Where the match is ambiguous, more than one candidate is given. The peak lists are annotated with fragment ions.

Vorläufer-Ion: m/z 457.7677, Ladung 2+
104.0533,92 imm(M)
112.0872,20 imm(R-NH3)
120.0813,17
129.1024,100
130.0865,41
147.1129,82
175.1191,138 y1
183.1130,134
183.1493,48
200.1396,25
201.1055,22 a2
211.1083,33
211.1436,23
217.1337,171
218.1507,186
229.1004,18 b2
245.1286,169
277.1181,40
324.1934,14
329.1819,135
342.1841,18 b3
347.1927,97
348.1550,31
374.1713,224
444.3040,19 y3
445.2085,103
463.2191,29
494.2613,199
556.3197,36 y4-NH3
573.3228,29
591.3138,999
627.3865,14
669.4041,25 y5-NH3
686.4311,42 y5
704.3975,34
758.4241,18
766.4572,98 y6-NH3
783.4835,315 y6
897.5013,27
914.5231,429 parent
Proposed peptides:
  MPIELRR, 99%
PTMs: none
Formula: C39H71N13O10S
Error: +4.5 ppm
Intensity explained: 30%
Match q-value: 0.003
Precursor neutral mass: 913.521 Da
Cleavage: one end was not made by the enzyme

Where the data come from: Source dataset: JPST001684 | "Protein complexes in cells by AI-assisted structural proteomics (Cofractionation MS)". The biological source of the sample is Bacillus subtilis subsp. subtilis str. 168. Digestion of the proteins employed trypsin. Analysis was carried out on Q Exactive.